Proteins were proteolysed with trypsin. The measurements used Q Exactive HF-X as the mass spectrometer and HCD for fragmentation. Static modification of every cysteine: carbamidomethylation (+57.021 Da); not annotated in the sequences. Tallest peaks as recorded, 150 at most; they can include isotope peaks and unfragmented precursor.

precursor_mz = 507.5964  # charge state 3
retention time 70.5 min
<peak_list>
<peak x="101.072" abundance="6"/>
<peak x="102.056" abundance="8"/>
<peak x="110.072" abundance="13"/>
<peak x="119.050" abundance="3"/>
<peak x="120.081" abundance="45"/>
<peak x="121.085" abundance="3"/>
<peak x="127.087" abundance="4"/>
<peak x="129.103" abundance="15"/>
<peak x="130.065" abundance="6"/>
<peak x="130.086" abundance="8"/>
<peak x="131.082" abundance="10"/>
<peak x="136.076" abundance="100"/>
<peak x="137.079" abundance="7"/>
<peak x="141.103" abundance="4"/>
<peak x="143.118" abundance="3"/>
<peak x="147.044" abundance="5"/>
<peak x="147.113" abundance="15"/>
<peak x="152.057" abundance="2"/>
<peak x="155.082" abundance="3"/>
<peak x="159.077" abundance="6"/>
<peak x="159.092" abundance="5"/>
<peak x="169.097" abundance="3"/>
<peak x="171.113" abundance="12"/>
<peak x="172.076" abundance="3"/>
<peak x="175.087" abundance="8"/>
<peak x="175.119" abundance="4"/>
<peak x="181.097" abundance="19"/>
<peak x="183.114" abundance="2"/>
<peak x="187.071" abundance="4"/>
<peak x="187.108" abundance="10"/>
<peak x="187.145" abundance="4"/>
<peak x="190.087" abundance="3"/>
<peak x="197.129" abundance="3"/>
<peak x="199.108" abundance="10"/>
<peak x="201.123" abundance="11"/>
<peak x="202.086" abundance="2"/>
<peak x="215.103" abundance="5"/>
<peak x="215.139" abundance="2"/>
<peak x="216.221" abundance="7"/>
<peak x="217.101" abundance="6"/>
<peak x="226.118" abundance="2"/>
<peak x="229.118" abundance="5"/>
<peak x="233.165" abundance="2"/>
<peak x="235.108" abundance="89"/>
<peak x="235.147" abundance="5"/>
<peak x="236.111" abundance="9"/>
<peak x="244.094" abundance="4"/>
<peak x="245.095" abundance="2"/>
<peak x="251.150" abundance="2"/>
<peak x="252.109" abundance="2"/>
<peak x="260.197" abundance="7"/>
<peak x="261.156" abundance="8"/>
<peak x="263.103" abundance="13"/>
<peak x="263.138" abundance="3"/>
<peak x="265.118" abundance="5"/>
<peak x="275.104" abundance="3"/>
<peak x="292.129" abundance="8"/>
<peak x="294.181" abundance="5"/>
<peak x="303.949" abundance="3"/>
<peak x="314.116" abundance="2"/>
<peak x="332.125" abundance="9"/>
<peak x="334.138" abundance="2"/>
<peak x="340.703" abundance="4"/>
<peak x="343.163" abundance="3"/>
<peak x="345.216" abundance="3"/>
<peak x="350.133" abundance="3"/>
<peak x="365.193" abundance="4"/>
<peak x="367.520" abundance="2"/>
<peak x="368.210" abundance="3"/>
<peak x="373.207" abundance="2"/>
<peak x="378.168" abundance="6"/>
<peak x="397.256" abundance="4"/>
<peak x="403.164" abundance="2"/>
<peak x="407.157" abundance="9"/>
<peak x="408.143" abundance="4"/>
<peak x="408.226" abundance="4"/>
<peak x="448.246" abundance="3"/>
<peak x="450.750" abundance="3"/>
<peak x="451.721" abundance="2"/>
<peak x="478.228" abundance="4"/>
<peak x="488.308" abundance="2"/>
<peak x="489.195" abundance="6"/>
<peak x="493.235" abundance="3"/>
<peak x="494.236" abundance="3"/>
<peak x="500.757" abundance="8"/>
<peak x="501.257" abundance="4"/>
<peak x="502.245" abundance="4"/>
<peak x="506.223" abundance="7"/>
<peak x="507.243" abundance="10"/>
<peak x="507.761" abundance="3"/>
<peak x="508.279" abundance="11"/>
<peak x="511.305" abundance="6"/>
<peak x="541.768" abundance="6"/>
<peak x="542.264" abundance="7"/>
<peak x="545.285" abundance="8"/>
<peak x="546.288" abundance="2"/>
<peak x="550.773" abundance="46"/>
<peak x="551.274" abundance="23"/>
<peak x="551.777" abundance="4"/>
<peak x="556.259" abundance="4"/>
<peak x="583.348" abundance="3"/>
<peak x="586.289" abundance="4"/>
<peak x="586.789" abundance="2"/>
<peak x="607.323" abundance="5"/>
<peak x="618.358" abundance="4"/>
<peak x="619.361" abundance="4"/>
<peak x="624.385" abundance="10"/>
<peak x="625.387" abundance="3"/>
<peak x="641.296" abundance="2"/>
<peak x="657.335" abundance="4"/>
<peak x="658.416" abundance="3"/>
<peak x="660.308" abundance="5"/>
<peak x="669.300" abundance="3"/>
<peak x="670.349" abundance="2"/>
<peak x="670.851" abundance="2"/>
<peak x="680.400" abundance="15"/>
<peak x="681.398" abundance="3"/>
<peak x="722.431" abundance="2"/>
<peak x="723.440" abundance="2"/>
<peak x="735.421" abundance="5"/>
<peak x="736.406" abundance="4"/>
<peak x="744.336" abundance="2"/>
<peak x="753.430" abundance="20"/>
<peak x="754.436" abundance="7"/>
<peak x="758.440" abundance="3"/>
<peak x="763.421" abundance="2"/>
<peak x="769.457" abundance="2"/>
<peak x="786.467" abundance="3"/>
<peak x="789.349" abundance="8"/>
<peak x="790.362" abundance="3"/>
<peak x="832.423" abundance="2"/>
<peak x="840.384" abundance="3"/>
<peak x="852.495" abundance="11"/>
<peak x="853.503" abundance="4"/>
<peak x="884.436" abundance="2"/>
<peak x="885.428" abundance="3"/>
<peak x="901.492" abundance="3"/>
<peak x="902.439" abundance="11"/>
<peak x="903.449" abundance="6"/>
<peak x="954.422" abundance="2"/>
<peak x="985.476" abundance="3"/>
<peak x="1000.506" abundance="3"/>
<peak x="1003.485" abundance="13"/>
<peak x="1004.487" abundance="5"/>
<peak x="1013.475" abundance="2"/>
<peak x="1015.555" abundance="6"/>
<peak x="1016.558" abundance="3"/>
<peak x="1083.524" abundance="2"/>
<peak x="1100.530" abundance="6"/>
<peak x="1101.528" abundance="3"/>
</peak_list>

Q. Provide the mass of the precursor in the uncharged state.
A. Mass (neutral) 1519.767 Da, computed as (m/z − 1.00728) × 3.

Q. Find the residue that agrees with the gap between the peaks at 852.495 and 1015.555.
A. The gap amounts to 163.060; the matching residue is tyrosine (Y) at residue mass 163.063.

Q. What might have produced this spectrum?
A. YQDVYVELNHIK
Assignment confidence: 99%

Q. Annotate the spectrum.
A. 101.072 Imm-Q; 102.056 Imm-E; 110.072 Imm-H; 129.103 y1-H2O; 130.086 y1-NH3; 136.076 Imm-Y; 137.079 Imm-Y isotope; 147.113 y1; 260.197 y2; 275.104 b2-NH3; 292.129 b2; 343.163 QDV internal; 365.193 LNH internal; 368.210 y6-H2O++; 378.168 DVY internal; 397.256 y3; 407.157 b3; 489.195 b4-NH3; 494.236 ELNH internal; 506.223 QDVY internal; 511.305 y4; 624.385 y5; 625.387 y5 isotope; 641.296 a5; 669.300 b5; 670.349 y11-H2O++; 670.851 y11-NH3++; 735.421 y6-H2O; 736.406 y6-NH3; 753.430 y6; 754.436 y6 isotope; 852.495 y7; 853.503 y7 isotope; 1015.555 y8; 1016.558 y8 isotope
Probable co-eluting peptide: DFSAPTLEDHFNK/3 at m/z 507.57, with 261.156 y2; 263.103 b2; 350.133 b3; 408.226 y3; 545.285 y4; 660.308 y5; 789.349 y6; 902.439 y7; 1003.485 y8